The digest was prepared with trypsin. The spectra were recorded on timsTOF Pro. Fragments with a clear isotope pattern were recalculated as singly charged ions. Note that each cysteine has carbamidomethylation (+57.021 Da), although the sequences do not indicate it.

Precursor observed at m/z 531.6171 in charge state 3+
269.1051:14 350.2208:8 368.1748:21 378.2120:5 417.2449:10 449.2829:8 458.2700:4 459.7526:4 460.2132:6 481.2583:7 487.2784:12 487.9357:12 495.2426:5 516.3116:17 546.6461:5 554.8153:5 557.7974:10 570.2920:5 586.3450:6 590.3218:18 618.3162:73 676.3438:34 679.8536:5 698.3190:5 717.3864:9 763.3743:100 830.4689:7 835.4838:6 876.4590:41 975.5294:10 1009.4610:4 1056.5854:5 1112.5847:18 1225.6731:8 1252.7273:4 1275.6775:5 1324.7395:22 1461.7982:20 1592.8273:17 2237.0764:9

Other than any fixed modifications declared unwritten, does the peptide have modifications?
Nope.

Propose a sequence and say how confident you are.
MHVLHVLSCVIER, 99%

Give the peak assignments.
269.1051 [b2], 350.2208 [int. HVL], 368.1748 [b3], 417.2449 [y3], 449.2829 [int. VLHV], 481.2583 [b4], 487.2784 [int. HVLH], 487.9357 [y12+++], 516.3116 [y4], 590.3218 [a5], 618.3162 [b5], 676.3438 [y5], 717.3864 [b6], 763.3743 [y6], 830.4689 [b7], 876.4590 [y7], 975.5294 [y8], 1112.5847 [y9], 1225.6731 [y10], 1324.7395 [y11], 1461.7982 [y12], 1592.8273 [prec]